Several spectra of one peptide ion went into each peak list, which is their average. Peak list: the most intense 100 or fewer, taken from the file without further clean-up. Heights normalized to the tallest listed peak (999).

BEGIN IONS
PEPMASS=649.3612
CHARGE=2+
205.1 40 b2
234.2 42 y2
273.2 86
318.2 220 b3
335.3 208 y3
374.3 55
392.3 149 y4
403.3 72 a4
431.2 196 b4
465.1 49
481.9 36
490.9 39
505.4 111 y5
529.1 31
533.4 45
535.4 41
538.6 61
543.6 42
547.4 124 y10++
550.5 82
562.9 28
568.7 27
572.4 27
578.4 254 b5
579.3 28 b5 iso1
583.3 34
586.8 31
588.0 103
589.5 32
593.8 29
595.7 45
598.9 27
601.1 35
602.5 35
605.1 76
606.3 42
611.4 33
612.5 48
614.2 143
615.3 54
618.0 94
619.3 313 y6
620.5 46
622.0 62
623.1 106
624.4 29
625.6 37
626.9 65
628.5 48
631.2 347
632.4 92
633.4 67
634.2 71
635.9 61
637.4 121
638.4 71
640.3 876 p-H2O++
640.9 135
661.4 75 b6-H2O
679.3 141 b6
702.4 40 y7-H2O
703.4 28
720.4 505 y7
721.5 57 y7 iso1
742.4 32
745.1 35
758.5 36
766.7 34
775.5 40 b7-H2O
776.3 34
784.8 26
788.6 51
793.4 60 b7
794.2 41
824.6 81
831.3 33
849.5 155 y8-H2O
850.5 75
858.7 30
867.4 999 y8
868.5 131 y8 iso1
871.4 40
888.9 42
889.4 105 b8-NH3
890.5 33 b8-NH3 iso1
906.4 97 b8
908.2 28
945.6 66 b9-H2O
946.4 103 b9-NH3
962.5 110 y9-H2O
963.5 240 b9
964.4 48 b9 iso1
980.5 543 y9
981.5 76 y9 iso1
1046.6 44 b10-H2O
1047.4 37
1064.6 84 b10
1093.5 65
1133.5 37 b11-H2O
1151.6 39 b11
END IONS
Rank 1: GFIIFTNLGTSK (prob. 99%)
Theoretical neutral mass: 1296.7078 Da
Intensity explained: 64%
Species: Schizosaccharomyces pombe

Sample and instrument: Sample species: Schizosaccharomyces pombe. Acquired with CID fragmentation. Fragment m/z values are accurate only to about 0.5.